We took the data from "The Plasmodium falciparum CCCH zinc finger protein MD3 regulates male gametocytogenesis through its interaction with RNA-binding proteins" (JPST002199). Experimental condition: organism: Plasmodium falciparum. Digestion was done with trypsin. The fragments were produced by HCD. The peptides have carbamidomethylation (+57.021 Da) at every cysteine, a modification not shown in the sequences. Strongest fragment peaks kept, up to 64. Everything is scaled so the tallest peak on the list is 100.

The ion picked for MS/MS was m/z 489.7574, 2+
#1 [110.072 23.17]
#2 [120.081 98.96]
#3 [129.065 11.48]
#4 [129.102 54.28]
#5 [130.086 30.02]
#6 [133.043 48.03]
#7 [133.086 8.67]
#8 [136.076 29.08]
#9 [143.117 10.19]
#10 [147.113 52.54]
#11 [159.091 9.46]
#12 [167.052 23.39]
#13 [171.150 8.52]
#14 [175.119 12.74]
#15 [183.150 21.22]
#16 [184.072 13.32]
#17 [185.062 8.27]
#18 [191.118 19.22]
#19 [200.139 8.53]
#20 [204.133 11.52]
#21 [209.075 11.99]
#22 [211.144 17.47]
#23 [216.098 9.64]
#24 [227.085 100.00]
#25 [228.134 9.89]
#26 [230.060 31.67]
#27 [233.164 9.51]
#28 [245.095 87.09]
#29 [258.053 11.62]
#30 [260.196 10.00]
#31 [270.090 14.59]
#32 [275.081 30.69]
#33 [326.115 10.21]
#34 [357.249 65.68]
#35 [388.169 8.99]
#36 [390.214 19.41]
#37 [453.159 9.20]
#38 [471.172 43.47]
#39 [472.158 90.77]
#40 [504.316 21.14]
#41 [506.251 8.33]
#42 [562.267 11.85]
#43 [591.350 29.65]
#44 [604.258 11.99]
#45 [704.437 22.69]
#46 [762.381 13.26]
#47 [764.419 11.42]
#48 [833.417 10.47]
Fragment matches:
mz,ion
147.113,y1+
260.196,y2+
357.249,y3+
504.316,y4+
591.350,y5+
704.437,y6+
275.081,b2+
388.169,b3+
129.102,y1-H2O+
130.086,y1-NH3+
258.053,b2-NH3+
604.258,b5-H2O+
133.043,a1+
120.081,Imm-F
Match: CNISFPIK
How sure: confident, 99%
Modified residues: only the fixed ones; Molecular formula: C44H71N11O12S; Theoretical neutral mass: 977.5004 Da; Intensity explained: 40%; Cleavages seen: 6 of 7; Precursor neutral mass: 977.500 Da